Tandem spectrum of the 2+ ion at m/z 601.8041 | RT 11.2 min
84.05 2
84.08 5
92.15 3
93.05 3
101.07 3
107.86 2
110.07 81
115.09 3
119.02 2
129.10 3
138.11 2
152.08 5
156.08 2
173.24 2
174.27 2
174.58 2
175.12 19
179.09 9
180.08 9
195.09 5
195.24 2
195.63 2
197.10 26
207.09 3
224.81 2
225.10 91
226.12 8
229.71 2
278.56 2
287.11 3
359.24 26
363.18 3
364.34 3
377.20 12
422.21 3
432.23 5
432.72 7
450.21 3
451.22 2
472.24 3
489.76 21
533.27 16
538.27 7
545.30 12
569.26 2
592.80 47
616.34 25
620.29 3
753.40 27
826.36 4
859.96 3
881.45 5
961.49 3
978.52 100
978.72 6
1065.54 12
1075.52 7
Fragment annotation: imm(Q-NH3) at 84.05; imm(Q) at 101.07; imm(H) at 110.07; y1 at 175.12; a2 at 197.10; b2-H2O at 207.09; b2 at 225.10; internal PQ at 226.12; y3 at 359.24; internal PQH at 363.18; y7++ at 377.20; a4 at 422.21; y8-H2O++ at 432.23; y8-NH3++ at 432.72; b4 at 450.21; y9++ at 489.76; y10++ at 533.27; y5 at 545.30; b5-H2O at 569.26; prec-H2O++ at 592.80; y6 at 616.34; y7 at 753.40; b8-H2O at 826.36; y8 at 881.45; y9-NH3 at 961.49; y9 at 978.52; y10 at 1065.54
Best match: HSPQHAADLAR
Match confidence: firm, 99%
Chemical formula: C50H79N19O16
Precursor mass error: -1.3 ppm
Intensity explained: 84%
Bonds covered: 8 of 10
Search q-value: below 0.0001
Observed mass: 1201.594 Da

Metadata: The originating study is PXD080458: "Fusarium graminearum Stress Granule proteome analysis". The sample derives from Fusarium graminearum. Sample details: extract: stress granule-enriched fraction. Digest: trypsin. Note that the instrument was Q Exactive.